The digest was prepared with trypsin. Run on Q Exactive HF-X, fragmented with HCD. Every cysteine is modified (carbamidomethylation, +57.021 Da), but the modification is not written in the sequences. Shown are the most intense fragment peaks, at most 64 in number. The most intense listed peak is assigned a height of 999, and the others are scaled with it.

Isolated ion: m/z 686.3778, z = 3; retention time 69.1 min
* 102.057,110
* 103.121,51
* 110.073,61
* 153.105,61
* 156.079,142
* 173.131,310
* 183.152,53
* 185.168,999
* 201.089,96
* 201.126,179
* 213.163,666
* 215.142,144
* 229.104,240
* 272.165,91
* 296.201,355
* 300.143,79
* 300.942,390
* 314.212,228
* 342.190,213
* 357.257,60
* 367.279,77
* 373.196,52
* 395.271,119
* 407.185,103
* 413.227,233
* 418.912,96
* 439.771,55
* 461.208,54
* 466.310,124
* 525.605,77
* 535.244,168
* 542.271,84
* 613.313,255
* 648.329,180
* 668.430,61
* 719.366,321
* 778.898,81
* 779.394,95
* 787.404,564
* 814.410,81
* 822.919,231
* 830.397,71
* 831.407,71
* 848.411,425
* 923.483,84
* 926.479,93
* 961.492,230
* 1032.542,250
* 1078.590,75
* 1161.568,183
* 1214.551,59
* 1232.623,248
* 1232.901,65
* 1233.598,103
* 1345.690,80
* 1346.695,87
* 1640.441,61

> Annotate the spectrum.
{"y1 +H": 156.079, "y3 +NH": 407.185, "y4 +Q": 535.244, "y5 +I": 648.329, "y6 +A": 719.366, "y7 +E": 848.411, "y8 +I": 961.492, "y9 +A": 1032.542, "y10 +E": 1161.568, "y11 +A": 1232.623, "y12 +L": 1345.690, "y14^2+ +PM": 787.404, "y15^2+ +A": 822.919, "b2 +VL": 213.163, "b3 +T": 314.212, "y7-18": 830.397, "y14-17^2+": 778.898, "y15-17^2+": 814.410, "b3-18": 296.201, "b4-18": 395.271, "b5-18": 466.310, "a2": 185.168, "int. TV-28": 173.131, "int. AE": 201.089, "int. TV": 201.126, "int. LT": 215.142, "int. PM": 229.104, "int. TVA": 272.165, "int. APM": 300.143, "int. PML": 342.190, "int. APML": 413.227, "int. PMLAE": 542.271, "int. PMLAEA": 613.313, "imm E": 102.057, "imm H": 110.073, "y14-17^2+ isotope": 779.394, "y7-18 isotope": 831.407, "y12 isotope": 1346.695}

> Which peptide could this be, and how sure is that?
* VLTVAPMLAEAIEAIQNHH | secure, 99%

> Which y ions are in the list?
y1, y3, y4, y5, y6, y7, y8, y9, y10, y11, y12, y14 and y15.

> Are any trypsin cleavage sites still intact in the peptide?
There are none.

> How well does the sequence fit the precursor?
Calculated m/z 686.3665 implies an error of +16.5 ppm.